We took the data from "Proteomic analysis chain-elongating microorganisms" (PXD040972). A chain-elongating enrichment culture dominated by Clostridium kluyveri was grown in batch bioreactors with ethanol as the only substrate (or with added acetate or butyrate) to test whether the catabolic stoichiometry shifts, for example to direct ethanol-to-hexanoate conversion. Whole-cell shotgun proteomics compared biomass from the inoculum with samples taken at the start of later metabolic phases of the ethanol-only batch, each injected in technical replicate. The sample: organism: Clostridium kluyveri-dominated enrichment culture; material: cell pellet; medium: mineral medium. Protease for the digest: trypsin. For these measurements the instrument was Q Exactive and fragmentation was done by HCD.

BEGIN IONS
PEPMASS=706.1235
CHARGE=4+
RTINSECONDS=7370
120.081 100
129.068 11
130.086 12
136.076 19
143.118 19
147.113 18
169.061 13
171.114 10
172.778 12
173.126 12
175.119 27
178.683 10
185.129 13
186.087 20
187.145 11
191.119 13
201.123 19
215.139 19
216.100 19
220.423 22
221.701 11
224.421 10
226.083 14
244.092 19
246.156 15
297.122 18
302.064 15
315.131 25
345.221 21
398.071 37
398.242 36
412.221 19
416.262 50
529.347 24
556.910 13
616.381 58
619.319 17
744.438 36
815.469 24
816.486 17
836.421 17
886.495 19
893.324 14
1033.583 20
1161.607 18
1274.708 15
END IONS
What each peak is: 120.081: immonium F; 143.118: int. AV-CO; 171.114: int. AV; 175.119: y(1)+; 185.129: int. IA; 186.087: int. AN; 187.145: int. LT-CO; 201.123: int. SI; 215.139: int. LT; 216.100: b(2)+; 226.083: int. NE-H2O; 244.092: int. NE; 246.156: y(2)+; 297.122: int. EAN-H2O; 315.131: int. EAN; 345.221: y(3)+; 412.221: b(4)-H2O+; 416.262: y(4)+; 529.347: y(5)+; 616.381: y(6)+; 744.438: y(7)+; 815.469: y(8)+; 886.495: y(9)+; 1033.583: y(10)+; 1161.607: b(10)+; 1274.708: b(11)+
Call: TNLTIKDFDLIEANEAFAAQSIAVAR
Confidence in the match: high, 99%
Molecular formula: C125H201N33O41 | Calculated mass: 2820.4658 Da | Error: -0.3 ppm | Matched intensity: 66% | Backbone bonds with an ion: 13 of 25 | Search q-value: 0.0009